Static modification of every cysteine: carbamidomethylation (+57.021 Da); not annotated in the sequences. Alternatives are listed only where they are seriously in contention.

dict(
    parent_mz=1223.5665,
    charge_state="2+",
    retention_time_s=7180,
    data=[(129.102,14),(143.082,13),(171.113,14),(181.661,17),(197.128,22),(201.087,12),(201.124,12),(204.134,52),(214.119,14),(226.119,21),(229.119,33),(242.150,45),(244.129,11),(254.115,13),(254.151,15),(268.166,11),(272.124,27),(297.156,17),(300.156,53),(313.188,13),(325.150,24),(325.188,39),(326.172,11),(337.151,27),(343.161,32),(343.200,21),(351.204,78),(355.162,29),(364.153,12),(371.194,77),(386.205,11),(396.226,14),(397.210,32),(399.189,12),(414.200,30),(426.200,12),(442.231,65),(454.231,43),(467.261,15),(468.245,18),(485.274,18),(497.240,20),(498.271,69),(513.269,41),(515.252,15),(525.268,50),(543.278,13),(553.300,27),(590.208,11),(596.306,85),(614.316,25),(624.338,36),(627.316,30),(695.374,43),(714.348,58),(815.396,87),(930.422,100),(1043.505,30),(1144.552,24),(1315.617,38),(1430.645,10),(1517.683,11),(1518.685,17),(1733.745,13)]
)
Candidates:
1. AAVEAATVTDSDGNTIDTSEFFGK 0.99
Modified residues: none
Theoretical neutral mass: 2445.1183 Da
Intensity explained: 68%
Bonds covered: 19 of 23
Source protein: Trigger factor (tig, P9WG55)
Species: Mycobacterium tuberculosis
Observed mass: 2445.118 Da
Annotated peaks: 129.102 (y1-H2O), 143.082 (b2), 171.113 (int. AV), 201.087 (int. EA), 201.124 (int. TV), 204.134 (y2), 226.119 (int. AAT-H2O), 229.119 (int. VE), 242.150 (b3), 244.129 (int. AAT), 254.115 (int. EAA-H2O), 272.124 (int. EAA), 300.156 (int. AVE), 343.200 (a4), 351.204 (y3), 364.153 (int. SEF), 371.194 (b4), 386.205 (int. GNTI), 442.231 (b5), 485.274 (a6), 498.271 (y4), 513.269 (b6), 596.306 (b7-H2O), 614.316 (b7), 627.316 (y5), 695.374 (b8-H2O), 714.348 (y6), 815.396 (y7), 930.422 (y8), 1043.505 (y9), 1144.552 (y10), 1315.617 (y12), 1430.645 (y13), 1517.683 (y14), 1518.685 (y14 isotope), 1733.745 (y16)

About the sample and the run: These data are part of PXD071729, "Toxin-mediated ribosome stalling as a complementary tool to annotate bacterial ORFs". This one is from Mycobacterium tuberculosis H37Rv. Proteins were subjected to digestion with trypsin. Analysis was carried out on Orbitrap Eclipse.